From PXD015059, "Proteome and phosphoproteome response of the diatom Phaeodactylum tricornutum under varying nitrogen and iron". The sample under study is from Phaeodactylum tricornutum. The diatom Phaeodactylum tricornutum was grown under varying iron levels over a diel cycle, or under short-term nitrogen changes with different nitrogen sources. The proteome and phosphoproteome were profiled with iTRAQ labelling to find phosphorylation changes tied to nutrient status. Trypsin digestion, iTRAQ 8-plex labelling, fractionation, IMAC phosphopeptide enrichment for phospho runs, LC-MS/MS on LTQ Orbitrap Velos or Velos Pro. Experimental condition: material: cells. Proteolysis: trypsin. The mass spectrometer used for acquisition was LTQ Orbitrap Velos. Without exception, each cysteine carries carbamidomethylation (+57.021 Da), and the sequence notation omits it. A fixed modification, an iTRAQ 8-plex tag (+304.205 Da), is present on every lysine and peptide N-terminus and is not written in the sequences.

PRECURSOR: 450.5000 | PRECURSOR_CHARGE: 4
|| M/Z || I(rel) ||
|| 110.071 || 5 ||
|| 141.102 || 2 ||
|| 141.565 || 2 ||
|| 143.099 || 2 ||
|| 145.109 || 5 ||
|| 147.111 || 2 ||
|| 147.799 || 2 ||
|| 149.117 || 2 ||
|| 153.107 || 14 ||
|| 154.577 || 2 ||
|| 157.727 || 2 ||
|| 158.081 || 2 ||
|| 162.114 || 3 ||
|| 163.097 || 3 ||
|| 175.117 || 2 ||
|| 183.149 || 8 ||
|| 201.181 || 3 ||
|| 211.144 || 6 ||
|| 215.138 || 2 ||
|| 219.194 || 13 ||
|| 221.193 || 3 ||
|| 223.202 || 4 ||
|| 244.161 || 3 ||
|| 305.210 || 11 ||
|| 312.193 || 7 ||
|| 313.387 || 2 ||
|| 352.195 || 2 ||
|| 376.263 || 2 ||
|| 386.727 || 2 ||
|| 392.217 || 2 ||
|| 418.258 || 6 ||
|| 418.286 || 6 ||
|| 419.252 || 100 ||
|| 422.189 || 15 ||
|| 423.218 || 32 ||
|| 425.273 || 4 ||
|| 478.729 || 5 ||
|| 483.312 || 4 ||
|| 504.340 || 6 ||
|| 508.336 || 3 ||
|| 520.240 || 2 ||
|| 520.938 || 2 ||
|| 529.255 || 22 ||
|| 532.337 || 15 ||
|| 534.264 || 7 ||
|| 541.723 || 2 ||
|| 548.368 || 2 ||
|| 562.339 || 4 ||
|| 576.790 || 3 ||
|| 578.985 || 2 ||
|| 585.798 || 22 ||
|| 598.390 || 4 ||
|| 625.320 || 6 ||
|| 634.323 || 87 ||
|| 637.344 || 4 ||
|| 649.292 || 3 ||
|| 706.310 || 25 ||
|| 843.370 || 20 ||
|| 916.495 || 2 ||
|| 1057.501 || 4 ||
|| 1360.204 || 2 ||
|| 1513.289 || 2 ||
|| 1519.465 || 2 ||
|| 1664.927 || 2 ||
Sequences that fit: {"NLPLTIHGDGSNTR": "very high"}
Molecular formula: C69[13C]7H127N24[15N]O25
Calculated monoisotopic mass: 1797.9640 Da
Mass error: +3.8 ppm
Matched intensity: 77%
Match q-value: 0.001
Source protein: NAD(P)-binding domain-containing protein (PHATRDRAFT_47152, B7G2N7)
Residues: 284-297
Protein's organism: Phaeodactylum tricornutum
Residues the ladder does not order: G10-T13
Fragment ions:
110.07 → imm H
175.12 → y1
183.15 → int. LP-CO
211.14 → int. LP
215.14 → int. LT
305.21 → tag ion
312.19 → int. PLT
352.20 → int. TIH
419.25 → b1
422.19 → y8(2+)
423.22 → y12(3+)
425.27 → int. LPLT
478.73 → y9(2+)
504.34 → a2
529.26 → y10(2+)
532.34 → b2
534.26 → y5
576.79 → y11-H2O(2+)
585.80 → y11(2+)
625.32 → y12-H2O(2+)
634.32 → y12(2+)
649.29 → y6
706.31 → y7
843.37 → y8
1057.50 → y10